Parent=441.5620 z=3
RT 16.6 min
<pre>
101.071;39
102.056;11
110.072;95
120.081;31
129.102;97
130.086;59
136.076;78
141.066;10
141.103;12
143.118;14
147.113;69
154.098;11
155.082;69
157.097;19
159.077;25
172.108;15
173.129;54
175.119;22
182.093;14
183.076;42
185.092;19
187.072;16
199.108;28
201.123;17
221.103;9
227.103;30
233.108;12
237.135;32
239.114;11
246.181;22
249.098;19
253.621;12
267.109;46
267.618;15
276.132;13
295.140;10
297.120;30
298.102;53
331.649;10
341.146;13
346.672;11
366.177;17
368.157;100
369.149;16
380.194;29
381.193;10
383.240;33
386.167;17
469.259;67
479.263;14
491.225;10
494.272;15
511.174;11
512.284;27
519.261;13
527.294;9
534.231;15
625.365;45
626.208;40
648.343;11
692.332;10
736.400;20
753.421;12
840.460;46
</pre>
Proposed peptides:
- QADAPSQLEHVK | 0.99
Monoisotopic mass: 1321.6626 Da
Mass error: +1.2 ppm
Share of listed intensity explained: 66%
Precursor neutral mass: 1321.664 Da
Order not shown by the fragments: Q1-A4
Marked peaks: 368.157: b4-H2O, 129.102: y1-H2O, 110.072: imm(H), 147.113: y1, 469.259: y8++, 130.086: y1-NH3, 298.102: b3-NH3, 840.460: y7, 267.109: int EH, 625.365: y5, 183.076: b2-NH3, 101.071: a1, 383.240: y3, 237.135: int HV, 297.120: b3-H2O, 380.194: int LEH, 512.284: y4, 159.077: int AD-CO, 246.181: y2, 736.400: y6-NH3, 157.097: int PS-CO, 249.098: int EH-H2O, 185.092: int PS, 366.177: int EHV, 386.167: b4, 187.072: int AD, 172.108: a2, 494.272: y4-H2O, 182.093: b2-H2O, 479.263: int LEHV, 753.421: y6, 102.056: imm(E), 239.114: int EH-CO, 692.332: int PSQLEH

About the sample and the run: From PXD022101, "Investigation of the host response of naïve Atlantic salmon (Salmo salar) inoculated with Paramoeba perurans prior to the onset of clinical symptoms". Derived from Salmo salar. Sample details: material: blood serum. Proteolysis was carried out with trypsin. Run on Q Exactive, fragmented with HCD.